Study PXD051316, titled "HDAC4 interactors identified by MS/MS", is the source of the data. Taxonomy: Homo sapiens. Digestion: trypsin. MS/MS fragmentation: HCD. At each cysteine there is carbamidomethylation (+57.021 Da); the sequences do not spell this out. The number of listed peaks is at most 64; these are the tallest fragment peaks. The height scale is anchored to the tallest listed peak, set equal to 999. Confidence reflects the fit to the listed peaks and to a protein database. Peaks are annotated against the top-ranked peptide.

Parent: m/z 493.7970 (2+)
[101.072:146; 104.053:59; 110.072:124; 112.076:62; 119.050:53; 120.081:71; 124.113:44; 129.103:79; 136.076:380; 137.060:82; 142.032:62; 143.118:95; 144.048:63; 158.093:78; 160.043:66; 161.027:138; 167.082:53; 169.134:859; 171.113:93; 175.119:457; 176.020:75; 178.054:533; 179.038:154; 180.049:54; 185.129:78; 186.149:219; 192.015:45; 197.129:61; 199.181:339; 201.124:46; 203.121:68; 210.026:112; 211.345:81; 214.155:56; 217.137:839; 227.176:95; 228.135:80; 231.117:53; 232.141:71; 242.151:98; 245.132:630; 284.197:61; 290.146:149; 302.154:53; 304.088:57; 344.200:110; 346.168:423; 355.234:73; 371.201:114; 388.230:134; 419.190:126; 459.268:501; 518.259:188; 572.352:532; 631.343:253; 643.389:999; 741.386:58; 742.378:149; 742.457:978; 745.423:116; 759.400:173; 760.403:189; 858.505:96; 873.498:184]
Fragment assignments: 175.12 = y1+ +R, 232.14 = y2+ +G, 388.23 = y3+ +K(+27.99), 459.27 = y4+ +A, 572.35 = y5+ +L, 643.39 = y6+ +A, 742.46 = y7+ +V, 873.50 = y8+ +M, 245.13 = b2+ +LM, 344.20 = b3+ +V, 158.09 = y1-NH3+, 371.20 = y3-NH3+, 217.14 = a2+, 143.12 = VA-CO internal, 171.11 = VA internal, 185.13 = AL internal, 203.12 = MV-CO internal, 228.14 = AK(+27.99) internal, 231.12 = MV internal, 284.20 = VAL internal, 302.15 = MVA internal, 355.23 = VALA internal, 104.05 = immonium M
Leading candidate: LMVALAK(+27.99)GR, probability 90%
Chemical formula: C43H79N13O11S
Calculated mass: 985.5743 Da
Precursor error: +5.2 ppm
Cleavages seen: 8 of 8
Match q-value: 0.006
Measured neutral mass: 985.579 Da